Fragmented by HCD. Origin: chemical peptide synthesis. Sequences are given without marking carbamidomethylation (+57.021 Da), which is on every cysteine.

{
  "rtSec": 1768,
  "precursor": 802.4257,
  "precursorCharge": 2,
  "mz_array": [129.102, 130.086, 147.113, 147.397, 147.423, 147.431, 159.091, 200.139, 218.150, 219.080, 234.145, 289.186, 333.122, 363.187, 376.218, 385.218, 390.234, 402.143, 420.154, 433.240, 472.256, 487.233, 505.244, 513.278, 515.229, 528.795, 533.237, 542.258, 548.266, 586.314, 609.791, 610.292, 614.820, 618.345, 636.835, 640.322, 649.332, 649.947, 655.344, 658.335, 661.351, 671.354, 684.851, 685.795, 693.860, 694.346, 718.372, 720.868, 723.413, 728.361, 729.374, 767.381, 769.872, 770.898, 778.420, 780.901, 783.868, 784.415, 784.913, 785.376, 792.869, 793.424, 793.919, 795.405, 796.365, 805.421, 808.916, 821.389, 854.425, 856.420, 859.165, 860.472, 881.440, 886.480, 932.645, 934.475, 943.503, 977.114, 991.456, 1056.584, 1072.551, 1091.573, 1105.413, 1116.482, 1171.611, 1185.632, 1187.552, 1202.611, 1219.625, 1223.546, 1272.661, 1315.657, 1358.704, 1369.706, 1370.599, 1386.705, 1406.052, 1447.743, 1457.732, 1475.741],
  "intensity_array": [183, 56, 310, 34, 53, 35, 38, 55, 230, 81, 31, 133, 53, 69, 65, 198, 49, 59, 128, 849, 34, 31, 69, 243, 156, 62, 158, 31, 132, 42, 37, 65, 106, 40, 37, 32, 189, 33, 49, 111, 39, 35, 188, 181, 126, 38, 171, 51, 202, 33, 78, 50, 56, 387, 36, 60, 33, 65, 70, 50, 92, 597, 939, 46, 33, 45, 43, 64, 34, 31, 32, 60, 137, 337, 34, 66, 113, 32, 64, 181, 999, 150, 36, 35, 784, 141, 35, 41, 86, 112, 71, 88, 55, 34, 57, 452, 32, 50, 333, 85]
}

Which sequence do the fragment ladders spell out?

The precursor ion (m/z 802.4257, charge 2+) has a neutral mass of 1602.837 Da.

y ions: C-terminus first, starting mass water plus a proton (19.018):
y1 147.113: +128.095 = K
y2 218.150: +71.037 = A
y3 289.186: +71.036 = A
y4 376.218: +87.032 = S
y5 433.240: +57.022 = G
y6 548.266: +115.026 = D
y7 661.351: +113.085 = L/I
y8 718.372: +57.021 = G
y9 881.440: +163.068 = Y
y11 1091.573: +210.133 = a gap that may be L/I + P (this step gives no order)
y12 1219.625: +128.052 = Q
y14 1447.743: +228.118 = a gap that may be D + L/I, or E + V (this step gives no order)
Step from the last y ion to MH+: 156.10 = R

b series from the N-terminal end, starting value H+ (1.007):
b? 385.218: +384.211 = an unread stretch
b? 513.278: +128.060 = Q
b? 723.413: +210.135 = a gap that may be L/I + P (this step gives no order)
b? 886.480: +163.067 = Y
b? 943.503: +57.023 = G
b? 1056.584: +113.081 = L/I
b? 1171.611: +115.027 = D
b? 1315.657: +144.046 = a gap that may be G + S (this step gives no order)
b? 1386.705: +71.048 = A
b? 1457.732: +71.027 = A
Step from the last b ion to MH+ less water: 128.10 = K

The steps fix R<gap 228.118>Q<gap 210.135>YGLDGSAAK, where a mass stands for residues that they leave open. Read L as L or I.

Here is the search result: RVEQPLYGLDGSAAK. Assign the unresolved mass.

VE accounts for the 228.118 gap (calc. 228.111).
PL accounts for the 210.135 gap (calc. 210.137).
Its calculated mass is 1602.837 Da, and the precursor gives 1602.837.

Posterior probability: 0.99
Ion assignments: 147.113 y1; 218.150 y2; 289.186 y3; 376.218 y4; 433.240 y5; 548.266 y6; 661.351 y7; 718.372 y8; 881.440 y9; 1091.573 y11; 1219.625 y12; 1447.743 y14; 385.218 b3; 513.278 b4; 723.413 b6; 886.480 b7; 943.503 b8; 472.256 b8^2; 1056.584 b9; 528.795 b9^2; 1171.611 b10; 586.314 b10^2; 614.820 b11^2; 1315.657 b12; 658.335 b12^2; 1386.705 b13; 693.860 b13^2; 1457.732 b14; 729.374 b14^2; 129.102 y1-18; 130.086 y1-17; 200.139 y2-18; 1202.611 y12-17; 649.332 b12-18^2; 684.851 b13-18^2; 1358.704 a13; 793.424 prec-18^2; 793.919 prec-17^2